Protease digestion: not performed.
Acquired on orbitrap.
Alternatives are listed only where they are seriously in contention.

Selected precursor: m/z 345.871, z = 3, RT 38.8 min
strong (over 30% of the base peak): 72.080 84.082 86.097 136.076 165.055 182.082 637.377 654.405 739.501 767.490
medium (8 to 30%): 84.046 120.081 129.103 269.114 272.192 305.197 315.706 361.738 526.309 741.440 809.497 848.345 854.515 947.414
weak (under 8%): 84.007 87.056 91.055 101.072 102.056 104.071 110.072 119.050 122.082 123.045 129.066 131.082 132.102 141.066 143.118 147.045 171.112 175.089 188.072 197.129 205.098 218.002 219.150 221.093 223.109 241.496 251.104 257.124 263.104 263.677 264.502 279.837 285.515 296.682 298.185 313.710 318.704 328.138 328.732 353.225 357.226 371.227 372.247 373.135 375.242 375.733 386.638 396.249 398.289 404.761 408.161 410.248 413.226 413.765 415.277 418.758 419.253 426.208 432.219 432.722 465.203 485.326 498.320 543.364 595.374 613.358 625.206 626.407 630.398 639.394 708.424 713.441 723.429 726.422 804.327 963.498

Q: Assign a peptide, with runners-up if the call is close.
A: KLRAGQLSY (0.98)

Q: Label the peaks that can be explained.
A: 136.08 (immonium Y), 86.10 (immonium L/I), 182.08 (y1), 654.41 (b6), 637.38 (b6-NH3), 84.08 (immonium K-NH3), 767.49 (b7), 854.52 (b8), 269.11 (y2), 84.05 (immonium Q-NH3), 375.73 (b7-NH3++), 101.07 (immonium Q), 626.41 (a6), 263.68 (b5++), 419.25 (b8-NH3++), 375.24 (b7-H2O++), 251.10 (y2-H2O), 413.23 (internal-RAGQ), 418.76 (b8-H2O++), 129.07 (internal-AG), 398.29 (b3), 257.12 (internal-AGQ), 318.70 (b6-H2O++)

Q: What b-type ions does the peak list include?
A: b3, b5, b6, b7 and b8.

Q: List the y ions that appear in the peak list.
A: y1 and y2.

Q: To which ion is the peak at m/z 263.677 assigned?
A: m/z 263.677 corresponds to b5++, i.e. the first 5 residues (KLRAG), charge 2+.